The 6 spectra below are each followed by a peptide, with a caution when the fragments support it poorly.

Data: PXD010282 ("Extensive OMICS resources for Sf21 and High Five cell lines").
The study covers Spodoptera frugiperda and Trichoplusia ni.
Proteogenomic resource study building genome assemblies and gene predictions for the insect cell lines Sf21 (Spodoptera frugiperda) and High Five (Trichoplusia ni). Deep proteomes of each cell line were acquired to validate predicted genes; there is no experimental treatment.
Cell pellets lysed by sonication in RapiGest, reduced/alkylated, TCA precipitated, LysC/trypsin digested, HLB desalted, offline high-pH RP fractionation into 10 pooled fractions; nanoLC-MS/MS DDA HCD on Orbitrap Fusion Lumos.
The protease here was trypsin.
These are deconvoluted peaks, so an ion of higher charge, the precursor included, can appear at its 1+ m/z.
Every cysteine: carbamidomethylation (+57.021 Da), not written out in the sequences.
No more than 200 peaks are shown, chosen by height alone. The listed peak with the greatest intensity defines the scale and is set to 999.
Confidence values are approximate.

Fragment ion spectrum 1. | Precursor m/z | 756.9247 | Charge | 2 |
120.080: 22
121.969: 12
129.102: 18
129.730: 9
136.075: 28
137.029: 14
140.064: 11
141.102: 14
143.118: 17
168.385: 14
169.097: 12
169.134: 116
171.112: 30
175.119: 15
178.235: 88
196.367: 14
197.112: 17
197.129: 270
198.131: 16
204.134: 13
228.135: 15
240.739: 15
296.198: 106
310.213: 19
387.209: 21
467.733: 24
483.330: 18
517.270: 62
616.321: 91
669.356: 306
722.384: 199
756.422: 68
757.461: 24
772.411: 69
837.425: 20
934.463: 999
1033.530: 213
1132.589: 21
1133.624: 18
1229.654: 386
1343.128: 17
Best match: GLLPVVPDSPYTVR
Probability correct: 0.99
Also possible: none
Matched intensity: 73%; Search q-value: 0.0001; Protein match: polyribonucleotide nucleotidyltransferase (LOC113504870, A0A7E5WSM3); Precursor neutral mass: 1511.835 Da
Fragment annotation:
y(8): 934.463
y(11): 1229.654
internal PV: 197.129
y(9): 1033.530
y(6): 722.384
internal PV-CO: 169.134
internal PVV: 296.198
y(9) 2+: 517.270
b(2): 171.112
immonium Y: 136.075
y(8) 2+: 467.733
y(10): 1132.589
internal LPV: 310.213
a(2): 143.118
internal PV isotope: 198.131
y(1): 175.119

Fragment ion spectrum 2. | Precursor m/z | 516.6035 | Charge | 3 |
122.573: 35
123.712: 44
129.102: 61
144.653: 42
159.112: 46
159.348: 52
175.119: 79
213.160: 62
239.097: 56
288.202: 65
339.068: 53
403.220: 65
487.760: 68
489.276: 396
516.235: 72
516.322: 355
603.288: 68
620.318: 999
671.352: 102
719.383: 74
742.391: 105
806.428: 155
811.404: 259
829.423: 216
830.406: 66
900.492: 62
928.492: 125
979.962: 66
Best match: LRQEGSASVMNLSR
Probability correct: 0.90
Also possible: none
Matched intensity: 70%; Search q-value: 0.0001; Precursor neutral mass: 1546.789 Da
Fragment annotation:
y(5): 620.318
y(4): 489.276
b(8)-H2O: 811.404
b(8): 829.423
y(7): 806.428
b(9): 928.492
b(7): 742.391
b(6): 671.352
y(1): 175.119
y(6): 719.383
y(5)-NH3: 603.288
a(9): 900.492
y(2)-H2O 2+: 122.573

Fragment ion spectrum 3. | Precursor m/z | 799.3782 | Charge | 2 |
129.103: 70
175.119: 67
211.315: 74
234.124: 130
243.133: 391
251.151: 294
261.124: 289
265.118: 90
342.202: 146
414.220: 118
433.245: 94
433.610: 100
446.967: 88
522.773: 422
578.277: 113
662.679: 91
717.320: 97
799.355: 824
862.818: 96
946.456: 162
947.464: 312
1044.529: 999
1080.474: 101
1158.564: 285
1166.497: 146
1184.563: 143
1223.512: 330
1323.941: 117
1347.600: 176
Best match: LHYDYNTIETNSK
Probability correct: 0.90
Also possible: none
Matched intensity: 16%; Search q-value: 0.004; Protein match: RAB11-binding protein RELCH-like (LOC113501407, A0A7E5WCG4); Precursor neutral mass: 1596.742 Da
Fragment annotation:
b(2): 251.151
y(11): 1347.600
y(10): 1184.563
b(3): 414.220
y(5): 578.277
b(12)-H2O 2+: 717.320
y(1)-H2O: 129.103

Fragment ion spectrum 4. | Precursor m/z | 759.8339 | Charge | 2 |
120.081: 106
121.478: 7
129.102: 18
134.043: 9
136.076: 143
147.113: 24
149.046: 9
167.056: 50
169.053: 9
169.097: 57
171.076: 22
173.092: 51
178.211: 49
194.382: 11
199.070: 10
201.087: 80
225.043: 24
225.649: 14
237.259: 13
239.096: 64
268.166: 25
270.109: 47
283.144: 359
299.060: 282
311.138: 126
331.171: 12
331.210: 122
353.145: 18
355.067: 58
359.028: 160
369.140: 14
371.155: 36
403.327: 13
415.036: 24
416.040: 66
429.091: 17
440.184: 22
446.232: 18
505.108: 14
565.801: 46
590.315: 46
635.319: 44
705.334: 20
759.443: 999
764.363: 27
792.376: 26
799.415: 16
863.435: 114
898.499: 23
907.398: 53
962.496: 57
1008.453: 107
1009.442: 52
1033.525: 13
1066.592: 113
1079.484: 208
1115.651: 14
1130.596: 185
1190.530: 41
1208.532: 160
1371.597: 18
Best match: FYEATDSDSNLEK
Probability correct: 0.99
Also possible: none
Matched intensity: 35%; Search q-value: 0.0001; Protein match: poly(ADP-ribose) glycohydrolase (LOC113497259, A0A7E5VW13); Precursor neutral mass: 1517.653 Da
Fragment annotation:
a(2): 283.144
y(10): 1079.484
y(11): 1208.532
immonium Y: 136.076
b(2): 311.138
y(9): 1008.453
immonium F: 120.081
internal EA: 201.087
y(8): 907.398
internal AT: 173.092
y(5): 590.315
y(11)-H2O: 1190.530
y(7): 792.376
y(1): 147.113
b(3): 440.184
y(6): 705.334
y(1)-H2O: 129.102
y(12): 1371.597

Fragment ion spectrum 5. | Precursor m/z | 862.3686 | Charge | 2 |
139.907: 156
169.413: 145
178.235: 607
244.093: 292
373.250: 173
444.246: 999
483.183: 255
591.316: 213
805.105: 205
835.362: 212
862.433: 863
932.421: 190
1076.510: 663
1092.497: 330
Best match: EQDQM(+15.99)PGEMAFPEAK
Probability correct: 0.55
Also possible: EQDQMPGEM(+15.99)AFPEAK - 0.05; other - 0.40
Localization is not certain.
Precursor neutral mass: 1722.723 Da
Fragment annotation for the leading candidate:
y(4): 444.246
y(10): 1076.510
internal QD: 244.093
b(4)-H2O: 483.183
y(5): 591.316

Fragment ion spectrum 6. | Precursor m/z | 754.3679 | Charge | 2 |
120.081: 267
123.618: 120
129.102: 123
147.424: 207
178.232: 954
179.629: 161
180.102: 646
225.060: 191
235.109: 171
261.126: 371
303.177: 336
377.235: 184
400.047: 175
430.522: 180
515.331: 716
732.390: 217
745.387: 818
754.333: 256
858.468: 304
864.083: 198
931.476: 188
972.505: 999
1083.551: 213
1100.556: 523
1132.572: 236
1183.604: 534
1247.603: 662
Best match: IM(+15.99)M(+15.99)QNIDDVLQR
Probability correct: 0.99
Also possible: none
Matched intensity: 55%; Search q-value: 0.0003; Precursor neutral mass: 1506.721 Da
Fragment annotation:
y(8): 972.505
y(6): 745.387
y(4): 515.331
y(10): 1247.603
y(10)-CH4SO: 1183.604
y(9): 1100.556
b(2): 261.126
y(2): 303.177
y(7): 858.468
y(9)-NH3: 1083.551